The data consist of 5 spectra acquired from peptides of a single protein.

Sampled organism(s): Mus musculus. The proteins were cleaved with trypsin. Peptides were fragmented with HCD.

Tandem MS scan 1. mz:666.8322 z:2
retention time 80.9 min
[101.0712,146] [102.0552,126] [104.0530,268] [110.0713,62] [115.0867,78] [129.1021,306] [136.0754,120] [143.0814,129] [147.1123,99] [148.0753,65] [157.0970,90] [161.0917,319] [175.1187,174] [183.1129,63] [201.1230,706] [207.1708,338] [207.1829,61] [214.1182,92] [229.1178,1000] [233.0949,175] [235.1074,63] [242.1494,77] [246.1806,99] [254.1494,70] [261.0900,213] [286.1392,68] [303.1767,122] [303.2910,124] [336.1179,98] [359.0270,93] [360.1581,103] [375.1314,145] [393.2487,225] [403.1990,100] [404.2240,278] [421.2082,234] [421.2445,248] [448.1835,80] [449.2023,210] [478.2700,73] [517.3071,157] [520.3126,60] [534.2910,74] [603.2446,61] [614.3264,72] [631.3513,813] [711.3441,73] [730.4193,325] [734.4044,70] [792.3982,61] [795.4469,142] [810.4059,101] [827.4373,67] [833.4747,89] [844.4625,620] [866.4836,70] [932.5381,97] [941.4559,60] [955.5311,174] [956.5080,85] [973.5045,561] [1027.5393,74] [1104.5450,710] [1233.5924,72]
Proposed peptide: VEMENVNLTQR (confidence 0.99)
Identified fragments:
b2+	229.1178
y5+	631.3513
y9+	1104.5450
a2+	201.1230
y7+	844.4625
y8+	973.5045
y6+	730.4193
y3+	404.2240
immonium M	104.0530
internal EM	261.0900
internal EM-CO	233.0949
y1+	175.1187
y4+	517.3071
immonium Q	101.0712
internal MEN	375.1314
immonium E	102.0552
y2+	303.1767
b3+	360.1581
internal NV	214.1182
y10+	1233.5924
y5-NH3+	614.3264
y7-NH3+	827.4373
b5+	603.2446

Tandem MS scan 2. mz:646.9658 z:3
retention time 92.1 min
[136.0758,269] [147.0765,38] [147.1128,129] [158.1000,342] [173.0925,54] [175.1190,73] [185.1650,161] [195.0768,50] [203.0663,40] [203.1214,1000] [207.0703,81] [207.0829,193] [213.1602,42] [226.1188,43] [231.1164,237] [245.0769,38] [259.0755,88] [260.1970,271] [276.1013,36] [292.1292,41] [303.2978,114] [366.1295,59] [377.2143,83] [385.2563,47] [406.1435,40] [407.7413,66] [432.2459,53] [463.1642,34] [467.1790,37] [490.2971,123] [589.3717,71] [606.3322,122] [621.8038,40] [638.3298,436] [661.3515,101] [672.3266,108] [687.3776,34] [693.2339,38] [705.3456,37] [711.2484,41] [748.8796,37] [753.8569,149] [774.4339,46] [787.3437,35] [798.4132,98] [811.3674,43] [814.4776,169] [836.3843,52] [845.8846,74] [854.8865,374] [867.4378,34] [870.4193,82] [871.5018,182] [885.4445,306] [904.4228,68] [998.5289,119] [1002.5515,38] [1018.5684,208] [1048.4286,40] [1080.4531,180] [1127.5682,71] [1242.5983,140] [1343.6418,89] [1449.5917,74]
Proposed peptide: MVSDYTDEISHTQGDLK (confidence 0.99)
Identified fragments:
a2+	203.1214
y15++	854.8865
y8+	885.4445
y2+	260.1970
immonium Y	136.0758
b2+	231.1164
y13++	753.8569
y11+	1242.5983
y1+	147.1128
y9+	998.5289
y12++	672.3266
y6+	661.3515
y7+	798.4132
y12+	1343.6418
y15-H2O++	845.8846
y10+	1127.5682
y16++	904.4228
internal SDY	366.1295
y4+	432.2459
y14++	811.3674
y11++	621.8038
internal SD	203.0663
internal DE	245.0769
internal SDYT	467.1790
y8-H2O+	867.4378
Likely also present: QM[+15.9949]FGPQVLTTR (2+, m/z 647.34): y1+ 175.1190, b2+ 276.1013, y3+ 377.2143, y4+ 490.2971, y5+ 589.3717, y7+ 814.4776, y8+ 871.5018, y9+ 1018.5684

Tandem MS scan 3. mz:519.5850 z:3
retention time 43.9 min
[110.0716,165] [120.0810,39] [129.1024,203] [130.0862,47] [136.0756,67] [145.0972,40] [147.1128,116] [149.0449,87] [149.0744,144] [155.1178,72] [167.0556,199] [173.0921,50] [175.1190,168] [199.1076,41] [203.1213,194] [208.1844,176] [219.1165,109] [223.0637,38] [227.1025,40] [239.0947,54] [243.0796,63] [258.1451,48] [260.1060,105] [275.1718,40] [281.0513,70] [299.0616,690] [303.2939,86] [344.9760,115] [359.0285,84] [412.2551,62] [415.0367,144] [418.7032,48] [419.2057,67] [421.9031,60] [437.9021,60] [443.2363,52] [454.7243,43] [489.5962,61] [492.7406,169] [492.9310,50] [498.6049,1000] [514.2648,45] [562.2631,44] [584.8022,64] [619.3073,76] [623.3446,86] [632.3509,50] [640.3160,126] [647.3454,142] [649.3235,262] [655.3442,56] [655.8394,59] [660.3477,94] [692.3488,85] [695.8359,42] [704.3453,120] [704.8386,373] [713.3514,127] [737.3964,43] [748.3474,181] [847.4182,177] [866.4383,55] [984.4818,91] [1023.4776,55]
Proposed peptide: MQEALHVESEQQK (confidence 0.99)
Identified fragments:
y12-NH3++	704.8386
y11++	649.3235
y1-H2O+	129.1024
y6+	748.3474
y7+	847.4182
y8++	492.7406
immonium H	110.0716
y12++	713.3514
y11-H2O++	640.3160
y12-H2O++	704.3453
y1+	147.1128
b2+	260.1060
y8+	984.4818
y5+	619.3073
y10++	584.8022
b2-NH3+	243.0796
y2-NH3+	258.1451
y1-NH3+	130.0862
y4-H2O+	514.2648
y2+	275.1718

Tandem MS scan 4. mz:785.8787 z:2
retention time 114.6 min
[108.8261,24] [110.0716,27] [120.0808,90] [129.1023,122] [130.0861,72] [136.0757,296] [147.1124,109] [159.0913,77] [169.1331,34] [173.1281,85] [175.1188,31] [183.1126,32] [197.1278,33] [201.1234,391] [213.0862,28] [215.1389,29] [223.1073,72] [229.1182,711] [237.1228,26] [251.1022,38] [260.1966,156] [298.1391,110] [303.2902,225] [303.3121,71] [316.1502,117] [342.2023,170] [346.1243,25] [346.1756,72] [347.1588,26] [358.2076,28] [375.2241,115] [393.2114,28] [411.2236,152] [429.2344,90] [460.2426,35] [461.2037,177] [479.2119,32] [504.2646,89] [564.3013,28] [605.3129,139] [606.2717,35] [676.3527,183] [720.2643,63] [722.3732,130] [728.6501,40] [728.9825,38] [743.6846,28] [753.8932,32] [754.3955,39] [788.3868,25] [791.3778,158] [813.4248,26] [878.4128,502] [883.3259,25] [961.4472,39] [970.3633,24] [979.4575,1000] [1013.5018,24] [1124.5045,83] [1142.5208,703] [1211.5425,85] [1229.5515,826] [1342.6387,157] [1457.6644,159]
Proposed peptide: IDLSYTSDATEDLK (confidence 0.99)
Identified fragments:
y9+	979.4575
y11+	1229.5515
b2+	229.1182
y10+	1142.5208
y8+	878.4128
a2+	201.1234
immonium Y	136.0757
y6+	676.3527
b3+	342.2023
y13+	1457.6644
y7+	791.3778
y12+	1342.6387
y2+	260.1966
b4-H2O+	411.2236
y5+	605.3129
y1-H2O+	129.1023
internal DLS	316.1502
y3+	375.2241
internal DLS-H2O	298.1391
y1+	147.1124
b4+	429.2344
y4+	504.2646
y11-H2O+	1211.5425
y10-H2O+	1124.5045
y1-NH3+	130.0861
internal SY-CO	223.1073
y9-H2O+	961.4472
internal SY	251.1022
y11-H2O++	606.2717
internal DLSY	479.2119
internal TED	346.1243

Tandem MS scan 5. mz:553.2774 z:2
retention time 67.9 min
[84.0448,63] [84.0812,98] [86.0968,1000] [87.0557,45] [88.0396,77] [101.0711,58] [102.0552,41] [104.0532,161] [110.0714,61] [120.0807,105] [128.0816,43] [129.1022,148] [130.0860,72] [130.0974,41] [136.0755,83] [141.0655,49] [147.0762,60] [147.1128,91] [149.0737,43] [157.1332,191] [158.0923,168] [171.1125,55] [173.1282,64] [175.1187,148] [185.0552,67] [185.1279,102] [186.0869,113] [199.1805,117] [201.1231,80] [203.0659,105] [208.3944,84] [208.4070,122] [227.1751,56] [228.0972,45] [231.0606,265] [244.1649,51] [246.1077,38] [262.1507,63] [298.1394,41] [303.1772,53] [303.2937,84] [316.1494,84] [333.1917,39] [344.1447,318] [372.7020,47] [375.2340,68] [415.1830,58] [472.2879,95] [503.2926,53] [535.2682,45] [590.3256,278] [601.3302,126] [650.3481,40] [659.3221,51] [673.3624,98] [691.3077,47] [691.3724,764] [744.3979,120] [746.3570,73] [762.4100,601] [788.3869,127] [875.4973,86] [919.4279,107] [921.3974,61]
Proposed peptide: DDLATSQLSR (confidence 0.99)
Identified fragments:
immonium L/I	86.0968
y6+	691.3724
y7+	762.4100
b3+	344.1447
y5+	590.3256
b2+	231.0606
internal LA-CO	157.1332
y1-NH3+	158.0923
y1+	175.1187
y7-H2O+	744.3979
a2+	203.0659
internal LA	185.1279
y6-H2O+	673.3624
y8+	875.4973
a3+	316.1494
internal LS	201.1231
a1+	88.0396
y3+	375.2340
internal LS-CO	173.1282
y2+	262.1507
immonium Q-NH3	84.0448
immonium Q	101.0711
b4+	415.1830
y4+	503.2926
y7-H2O++	372.7020

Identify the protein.
Centromere-associated protein E (Cenpe, Q6RT24).